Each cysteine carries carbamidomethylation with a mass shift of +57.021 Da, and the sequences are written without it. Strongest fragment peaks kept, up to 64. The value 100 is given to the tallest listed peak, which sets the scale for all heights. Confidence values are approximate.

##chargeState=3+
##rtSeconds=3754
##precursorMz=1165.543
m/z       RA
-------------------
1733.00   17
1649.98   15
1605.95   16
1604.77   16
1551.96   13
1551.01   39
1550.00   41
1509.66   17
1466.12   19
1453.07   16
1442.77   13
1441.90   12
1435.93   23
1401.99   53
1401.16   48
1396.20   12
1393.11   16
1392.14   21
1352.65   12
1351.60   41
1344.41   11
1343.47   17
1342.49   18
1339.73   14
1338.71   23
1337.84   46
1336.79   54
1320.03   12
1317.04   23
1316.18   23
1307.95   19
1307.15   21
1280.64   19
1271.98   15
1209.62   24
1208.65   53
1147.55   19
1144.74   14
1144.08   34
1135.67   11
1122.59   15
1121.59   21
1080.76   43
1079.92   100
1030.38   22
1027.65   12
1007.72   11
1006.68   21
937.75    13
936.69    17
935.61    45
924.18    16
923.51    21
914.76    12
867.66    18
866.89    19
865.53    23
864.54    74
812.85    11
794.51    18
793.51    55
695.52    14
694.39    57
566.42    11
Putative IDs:
* LAYEINDFRDGFYQIVN(deam)VQSDAAAVQEFDR (more likely than not)
* LAYEINDFRDGFYQIVNVQ(deam)SDAAAVQEFDR (less likely)
* LAYEINDFRDGFYQ(deam)IVNVQSDAAAVQEFDR (less likely)
Taxon: Bacillus subtilis
Peak annotations for the first candidate: [(566.42, "y4+"), (694.39, "y5+"), (695.52, "y5+ iso1"), (793.51, "y6+"), (794.51, "y6+ iso1"), (864.54, "y7+"), (865.53, "y7+ iso1"), (914.76, "b15-H2O++"), (923.51, "b15++"), (935.61, "y8+"), (936.69, "y8+ iso1"), (1006.68, "y9+"), (1007.72, "y9+ iso1"), (1027.65, "y18++"), (1079.92, "b18++"), (1121.59, "y10+"), (1144.08, "b19++"), (1208.65, "y11+"), (1209.62, "y11+ iso1"), (1280.64, "b22++"), (1316.18, "b23++"), (1336.79, "y12+"), (1337.84, "y12+ iso1"), (1351.60, "b24++"), (1396.20, "y24++"), (1401.16, "b25++"), (1435.93, "y13+"), (1441.90, "b12+"), (1442.77, "b12+ iso1"), (1604.77, "b13+"), (1605.95, "b13+ iso1"), (1649.98, "y15+"), (1733.00, "b14+")]

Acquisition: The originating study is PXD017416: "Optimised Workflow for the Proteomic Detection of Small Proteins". Biological source: Bacillus subtilis subsp. subtilis str. 168. Sample details: strain: 168 trp+; material: cells (intracellular proteins); extract: Arg-C digest; method: LTQ Orbitrap Elite, CID. Fragmentation technique: CID. Fragment m/z values are accurate only to about 0.5.